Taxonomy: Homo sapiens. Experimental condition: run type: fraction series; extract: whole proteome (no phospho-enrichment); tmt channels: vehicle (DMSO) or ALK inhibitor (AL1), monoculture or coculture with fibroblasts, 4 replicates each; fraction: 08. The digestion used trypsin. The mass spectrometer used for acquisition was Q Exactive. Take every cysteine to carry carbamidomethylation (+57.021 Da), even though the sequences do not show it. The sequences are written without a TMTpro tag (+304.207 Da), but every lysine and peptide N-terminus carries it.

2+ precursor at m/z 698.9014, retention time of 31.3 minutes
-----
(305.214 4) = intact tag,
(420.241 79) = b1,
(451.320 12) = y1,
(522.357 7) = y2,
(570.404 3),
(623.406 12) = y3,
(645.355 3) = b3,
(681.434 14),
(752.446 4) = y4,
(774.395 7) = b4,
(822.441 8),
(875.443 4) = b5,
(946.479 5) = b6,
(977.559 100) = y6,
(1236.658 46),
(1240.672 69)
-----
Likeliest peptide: DPQETAK
Match confidence: 99%
Other possibilities: none found
Modified residues: only the fixed ones
Chemical formula: C48[13C]14H103N11[15N]4O20
Explained intensity: 63%
Bonds covered: 5 of 6
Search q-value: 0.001
Organism: Homo sapiens
Order not fixed by the main ion series: P2-Q3